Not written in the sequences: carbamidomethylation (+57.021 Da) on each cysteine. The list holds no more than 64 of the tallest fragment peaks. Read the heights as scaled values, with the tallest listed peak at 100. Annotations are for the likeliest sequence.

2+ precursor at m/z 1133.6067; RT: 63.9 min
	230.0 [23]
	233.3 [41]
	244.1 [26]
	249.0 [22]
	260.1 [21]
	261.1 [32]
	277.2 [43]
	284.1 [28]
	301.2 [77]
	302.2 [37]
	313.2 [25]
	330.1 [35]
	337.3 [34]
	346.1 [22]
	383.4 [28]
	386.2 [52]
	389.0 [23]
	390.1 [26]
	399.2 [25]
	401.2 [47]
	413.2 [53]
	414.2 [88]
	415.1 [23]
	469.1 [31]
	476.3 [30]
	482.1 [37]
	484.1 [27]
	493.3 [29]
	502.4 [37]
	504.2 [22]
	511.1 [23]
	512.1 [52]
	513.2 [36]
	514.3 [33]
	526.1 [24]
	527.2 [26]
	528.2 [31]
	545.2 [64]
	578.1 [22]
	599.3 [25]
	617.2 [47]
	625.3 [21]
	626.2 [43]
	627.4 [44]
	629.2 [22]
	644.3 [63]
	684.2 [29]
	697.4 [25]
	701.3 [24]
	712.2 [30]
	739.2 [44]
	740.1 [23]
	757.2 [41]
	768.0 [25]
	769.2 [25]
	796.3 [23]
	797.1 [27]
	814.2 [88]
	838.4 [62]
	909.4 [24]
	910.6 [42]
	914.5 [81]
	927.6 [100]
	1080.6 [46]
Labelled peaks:
  244.1 b2
  260.1 y2
  284.1 b3-NH3
  301.2 b3
  389.0 y3
  414.2 b4
  415.1 b4 isotope
  502.4 y4
  527.2 b5-H2O
  528.2 b5-NH3
  545.2 b5
  599.3 y5-H2O
  617.2 y5
  626.2 b6-H2O
  644.3 b6
  757.2 b7
  796.3 b8-H2O
  814.2 b8
  909.4 b9-H2O
  914.5 y8
Proposed sequence: DQGLMVLGIIPNTPAEDLELK
Confidence: 99%
Mods: none; Chemical formula: C100H168N24O33S; Monoisotopic mass: 2265.1926 Da; Error: +2.7 ppm; Share of listed intensity explained: 37%; Cleavages seen: 12 of 20; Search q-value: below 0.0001; From protein: Cell division topological determinant MinJ (minJ, O34375); Position in protein: 303-323; Taxon: Bacillus subtilis; Residues the ladder does not order: D1-Q2, I9-T13, P14-E16, L20-K21

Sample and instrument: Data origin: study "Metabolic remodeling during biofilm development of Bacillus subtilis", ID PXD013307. Sample species: Bacillus subtilis subsp. subtilis NCIB 3610 = ATCC 6051 = DSM 10. Proteolysis was carried out with trypsin. Ion dissociation was performed by HCD. MS2 resolution: low (0.5 m/z tolerance).